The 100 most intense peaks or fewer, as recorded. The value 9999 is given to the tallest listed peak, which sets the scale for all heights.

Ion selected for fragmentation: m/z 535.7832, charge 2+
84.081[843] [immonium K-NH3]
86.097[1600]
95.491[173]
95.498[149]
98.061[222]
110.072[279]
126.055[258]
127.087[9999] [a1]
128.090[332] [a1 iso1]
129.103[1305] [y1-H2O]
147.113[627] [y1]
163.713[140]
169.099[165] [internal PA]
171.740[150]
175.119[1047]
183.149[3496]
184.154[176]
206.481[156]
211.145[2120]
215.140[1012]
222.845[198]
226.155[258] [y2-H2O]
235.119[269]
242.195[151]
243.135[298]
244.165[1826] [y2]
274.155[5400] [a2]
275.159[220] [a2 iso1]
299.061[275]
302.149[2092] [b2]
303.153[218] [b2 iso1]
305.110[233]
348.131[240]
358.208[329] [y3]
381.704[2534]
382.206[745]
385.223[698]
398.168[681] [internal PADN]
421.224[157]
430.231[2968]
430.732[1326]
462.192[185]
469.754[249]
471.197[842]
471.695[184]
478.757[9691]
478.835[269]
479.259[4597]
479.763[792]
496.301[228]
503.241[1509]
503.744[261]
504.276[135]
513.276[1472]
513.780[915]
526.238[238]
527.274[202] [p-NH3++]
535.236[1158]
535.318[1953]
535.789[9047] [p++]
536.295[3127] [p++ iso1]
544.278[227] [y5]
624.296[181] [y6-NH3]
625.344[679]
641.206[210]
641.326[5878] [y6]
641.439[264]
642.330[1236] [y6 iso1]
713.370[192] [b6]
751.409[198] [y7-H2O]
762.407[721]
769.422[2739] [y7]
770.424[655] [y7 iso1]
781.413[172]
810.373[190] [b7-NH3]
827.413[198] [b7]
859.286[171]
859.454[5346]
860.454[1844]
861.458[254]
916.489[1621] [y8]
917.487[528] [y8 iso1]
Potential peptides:
1. (+57.02)-PFKPADNPK [85%]
Molecular formula: C49H75N13O14 | Calculated monoisotopic mass: 1069.5556 Da | Matched intensity: 48% | Backbone bonds with an ion: 7 of 8 | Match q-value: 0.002 | Source protein: LIM zinc-binding domain-containing protein (PSYICH_LOCUS7590, A0A9P0CQ77) | Protein positions: 2-10

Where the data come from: organism=Psylliodes chrysocephalus. Sample details: material: whole body, adult females (pool of 4). The proteins underwent trypsin digestion. The peptide ions were fragmented by HCD; the mass spectrometer was Q Exactive.